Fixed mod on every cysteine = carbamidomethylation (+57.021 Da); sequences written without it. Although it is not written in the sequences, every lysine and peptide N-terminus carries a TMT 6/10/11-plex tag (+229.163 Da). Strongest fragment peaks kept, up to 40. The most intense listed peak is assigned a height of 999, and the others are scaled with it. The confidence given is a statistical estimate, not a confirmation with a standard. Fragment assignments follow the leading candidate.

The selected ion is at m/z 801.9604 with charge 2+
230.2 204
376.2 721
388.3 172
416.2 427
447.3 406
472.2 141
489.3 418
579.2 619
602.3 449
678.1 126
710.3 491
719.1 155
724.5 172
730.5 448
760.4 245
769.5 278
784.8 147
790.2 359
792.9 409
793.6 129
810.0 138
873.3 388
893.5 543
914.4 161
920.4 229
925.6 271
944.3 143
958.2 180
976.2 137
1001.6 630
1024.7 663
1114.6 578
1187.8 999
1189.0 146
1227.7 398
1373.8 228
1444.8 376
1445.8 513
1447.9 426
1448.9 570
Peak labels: 376.2 y1+ | 388.3 a1+ | 416.2 b1+ | 447.3 y5++ | 472.2 y2-NH3+ | 489.3 y2+ | 579.2 b2+ | 602.3 y3+ | 710.3 b3+ | 730.5 y4+ | 792.9 parent-H2O++ | 873.3 b4+ | 893.5 y5+ | 1001.6 b5+ | 1024.7 y6+ | 1114.6 b6+ | 1187.8 y7+ | 1189.0 y7+ isotope | 1227.7 b7+
Candidate sequences:
- WYMYQLLK	99%
Modifications: only the fixed ones; Theoretical neutral mass: 1601.9046 Da; Mass error: +1.1 ppm; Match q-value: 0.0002; Source protein: MAPK/MAK/MRK overlapping kinase (PAPYR_1548, A0ABQ8UVT8); Protein positions: 107-114; Organism: Paratrimastix pyriformis; Measured neutral mass: 1601.906 Da; Order not fixed by the main ion series: none

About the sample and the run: Sample species: Paratrimastix pyriformis. Sample conditions: material: cells; tmt channels: differential centrifugation subcellular fractions (LOPIT). enzyme=trypsin. Fragmentation: CID; instrument: Orbitrap Fusion. Fragments were measured at unit resolution, so match them within 0.5 m/z.